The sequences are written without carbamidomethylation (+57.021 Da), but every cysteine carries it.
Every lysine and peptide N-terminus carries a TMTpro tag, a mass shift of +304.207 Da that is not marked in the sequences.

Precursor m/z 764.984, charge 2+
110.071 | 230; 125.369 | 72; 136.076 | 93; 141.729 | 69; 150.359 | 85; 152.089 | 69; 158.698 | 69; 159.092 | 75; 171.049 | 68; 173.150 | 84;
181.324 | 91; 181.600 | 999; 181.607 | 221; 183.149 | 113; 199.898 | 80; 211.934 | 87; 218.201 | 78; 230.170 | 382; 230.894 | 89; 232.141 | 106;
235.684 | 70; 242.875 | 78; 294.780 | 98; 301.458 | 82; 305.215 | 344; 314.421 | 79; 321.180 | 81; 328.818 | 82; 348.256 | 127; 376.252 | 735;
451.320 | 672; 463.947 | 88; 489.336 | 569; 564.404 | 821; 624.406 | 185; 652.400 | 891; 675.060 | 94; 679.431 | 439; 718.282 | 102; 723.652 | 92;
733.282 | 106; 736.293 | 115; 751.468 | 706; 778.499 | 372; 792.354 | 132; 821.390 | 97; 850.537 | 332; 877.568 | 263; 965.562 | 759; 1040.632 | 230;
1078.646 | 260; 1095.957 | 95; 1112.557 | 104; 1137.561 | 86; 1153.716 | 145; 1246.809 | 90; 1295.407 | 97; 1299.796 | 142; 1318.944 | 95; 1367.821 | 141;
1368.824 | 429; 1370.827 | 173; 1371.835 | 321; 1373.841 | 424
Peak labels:
mz,ion
652.400,b(3)
564.404,y(2)
965.562,b(6)
376.252,b(1)
751.468,b(4)
451.320,y(1)
489.336,b(2)
679.431,y(3)
778.499,y(4)
305.215,cleaved tag
850.537,b(5)
877.568,y(5)
1078.646,b(7)
1040.632,y(6)
624.406,a(3)
1153.716,y(7)
348.256,a(1)
136.076,Imm-Y
Top hit: ALYVVDLK
How sure: 99%
Formula: C60[13C]14H123N11[15N]4O18
Explained intensity: 54%
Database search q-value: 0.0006
Observed mass: 1527.953 Da
Peptide ends: one end was not made by the enzyme

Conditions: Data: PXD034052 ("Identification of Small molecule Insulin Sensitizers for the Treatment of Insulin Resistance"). Sample origin: Mus musculus. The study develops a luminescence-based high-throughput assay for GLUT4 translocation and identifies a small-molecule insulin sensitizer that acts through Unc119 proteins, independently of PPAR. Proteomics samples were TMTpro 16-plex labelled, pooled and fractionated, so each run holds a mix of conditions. Sample conditions: multiplex: pooled TMTpro-16plex channels of mixed experimental conditions. enzyme=trypsin. These are HCD spectra acquired on Orbitrap Eclipse.